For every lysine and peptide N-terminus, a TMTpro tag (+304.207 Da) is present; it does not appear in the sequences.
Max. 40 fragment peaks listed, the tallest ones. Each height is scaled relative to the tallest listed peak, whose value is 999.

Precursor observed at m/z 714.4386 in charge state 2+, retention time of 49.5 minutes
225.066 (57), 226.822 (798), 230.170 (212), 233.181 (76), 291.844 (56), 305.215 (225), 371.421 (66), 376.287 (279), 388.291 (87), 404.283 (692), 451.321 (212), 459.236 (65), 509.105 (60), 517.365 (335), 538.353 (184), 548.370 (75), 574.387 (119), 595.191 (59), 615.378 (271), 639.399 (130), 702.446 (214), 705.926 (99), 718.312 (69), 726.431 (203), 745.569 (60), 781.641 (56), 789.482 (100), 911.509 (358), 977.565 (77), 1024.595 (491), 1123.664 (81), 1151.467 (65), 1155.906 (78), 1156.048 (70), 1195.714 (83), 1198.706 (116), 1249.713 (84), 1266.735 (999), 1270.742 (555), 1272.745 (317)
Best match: VLGQSTSK
How sure: 0.99
Intensity explained: 45%
Bonds covered: 7 of 7
From protein: Polar flagellar assembly protein FliO (fliO, Q6MI48)
Residues: 167-174
Taxon: Bdellovibrio bacteriovorus
Measured neutral mass: 1426.863 Da
Residues the ladder does not order: none
Explained peaks: 305.215 (whole tag) | 376.287 (a1) | 404.283 (b1) | 451.321 (y1) | 517.365 (b2) | 538.353 (y2) | 574.387 (b3) | 639.399 (y3) | 702.446 (b4) | 705.926 (prec-NH3^2) | 726.431 (y4) | 789.482 (b5) | 911.509 (y6) | 977.565 (b7) | 1024.595 (y7)

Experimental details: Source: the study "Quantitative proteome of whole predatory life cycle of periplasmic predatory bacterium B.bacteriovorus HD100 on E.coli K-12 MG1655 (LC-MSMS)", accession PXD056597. Taxon: Bdellovibrio bacteriovorus HD100. The digest was prepared with trypsin. Analysis was carried out on Orbitrap Fusion Lumos.